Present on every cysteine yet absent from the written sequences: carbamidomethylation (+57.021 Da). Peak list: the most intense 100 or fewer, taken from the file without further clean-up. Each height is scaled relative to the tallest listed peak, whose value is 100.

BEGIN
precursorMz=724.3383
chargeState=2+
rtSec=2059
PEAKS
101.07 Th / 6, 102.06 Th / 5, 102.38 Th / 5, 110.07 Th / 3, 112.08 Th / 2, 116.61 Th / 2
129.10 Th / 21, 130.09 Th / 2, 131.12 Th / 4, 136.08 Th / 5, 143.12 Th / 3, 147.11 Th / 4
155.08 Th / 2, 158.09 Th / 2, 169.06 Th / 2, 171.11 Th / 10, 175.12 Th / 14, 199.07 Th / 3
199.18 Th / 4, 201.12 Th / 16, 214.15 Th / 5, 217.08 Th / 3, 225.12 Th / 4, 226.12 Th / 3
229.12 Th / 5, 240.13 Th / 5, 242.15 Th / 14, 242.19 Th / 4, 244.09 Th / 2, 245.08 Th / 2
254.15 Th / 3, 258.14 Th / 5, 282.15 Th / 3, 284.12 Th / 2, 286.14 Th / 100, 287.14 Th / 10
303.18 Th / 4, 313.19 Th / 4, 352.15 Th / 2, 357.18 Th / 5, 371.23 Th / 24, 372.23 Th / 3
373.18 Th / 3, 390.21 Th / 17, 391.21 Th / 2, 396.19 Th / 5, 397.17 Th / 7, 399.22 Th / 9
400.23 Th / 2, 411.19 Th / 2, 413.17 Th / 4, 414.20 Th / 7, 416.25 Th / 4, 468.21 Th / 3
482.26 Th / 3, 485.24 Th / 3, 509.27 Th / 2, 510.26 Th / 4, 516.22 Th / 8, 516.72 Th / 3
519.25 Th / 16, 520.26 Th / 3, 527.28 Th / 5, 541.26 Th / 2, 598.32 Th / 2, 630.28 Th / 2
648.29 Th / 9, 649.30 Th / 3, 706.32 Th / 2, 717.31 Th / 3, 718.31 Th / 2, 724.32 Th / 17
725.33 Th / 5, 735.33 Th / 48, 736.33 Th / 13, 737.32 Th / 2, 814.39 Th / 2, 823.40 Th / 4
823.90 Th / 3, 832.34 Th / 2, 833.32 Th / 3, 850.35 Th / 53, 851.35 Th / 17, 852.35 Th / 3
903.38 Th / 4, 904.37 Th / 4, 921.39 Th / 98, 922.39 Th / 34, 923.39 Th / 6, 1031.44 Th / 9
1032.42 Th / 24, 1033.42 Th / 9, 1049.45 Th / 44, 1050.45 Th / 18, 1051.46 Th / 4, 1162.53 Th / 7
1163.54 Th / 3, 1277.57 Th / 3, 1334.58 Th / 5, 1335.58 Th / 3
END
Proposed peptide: LGDLQADSEESQR
Posterior probability: 0.99
Also possible: nothing close
Modifications: none | Monoisotopic mass: 1446.6587 Da | Precursor mass error: +2.3 ppm | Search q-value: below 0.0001 | Protein match: Unconventional myosin-XVIIIa (MYO18A, Q92614) | Protein's organism: Homo sapiens | Measured neutral mass: 1446.662 Da | Residues the ladder does not order: none
Identified fragments: 101.07 = immonium Q, 102.06 = immonium E, 143.12 = a2, 158.09 = y1-NH3, 171.11 = b2, 175.12 = y1, 199.07 = internal SE-H2O, 201.12 = internal DL-CO, 214.15 = internal LQ-CO, 217.08 = internal SE, 229.12 = internal DL, 242.15 = internal LQ, 258.14 = a3, 286.14 = b3, 287.14 = b3 isotope, 303.18 = y2, 313.19 = internal LQA, 357.18 = internal DLQ, 371.23 = a4, 372.23 = a4 isotope, 373.18 = y3-NH3, 390.21 = y3, 391.21 = y3 isotope, 399.22 = b4, 400.23 = b4 isotope, 414.20 = internal GDLQ, 509.27 = b5-H2O, 510.26 = b5-NH3, 516.22 = y9-H2O^2, 516.72 = y9-H2O^2 isotope, 519.25 = y4, 520.26 = y4 isotope, 527.28 = b5, 598.32 = b6, 630.28 = y5-H2O, 648.29 = y5, 649.30 = y5 isotope, 717.31 = y6-H2O, 718.31 = y6-NH3, 735.33 = y6, 736.33 = y6 isotope, 832.34 = y7-H2O, 833.32 = y7-NH3, 850.35 = y7, 851.35 = y7 isotope, 903.38 = y8-H2O, 904.37 = y8-NH3, 921.39 = y8, 922.39 = y8 isotope, 923.39 = y8 2nd isotope, 1031.44 = y9-H2O, 1032.42 = y9-NH3, 1033.42 = y9-NH3 isotope, 1049.45 = y9, 1050.45 = y9 isotope, 1051.46 = y9 2nd isotope, 1162.53 = y10, 1163.54 = y10 isotope, 1277.57 = y11, 1334.58 = y12, 1335.58 = y12 isotope

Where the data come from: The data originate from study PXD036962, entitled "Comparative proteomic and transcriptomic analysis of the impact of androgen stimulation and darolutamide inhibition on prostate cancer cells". The origin of the sample is Homo sapiens. The sample was digested using trypsin. Instrument: Q Exactive Plus; fragmentation: HCD.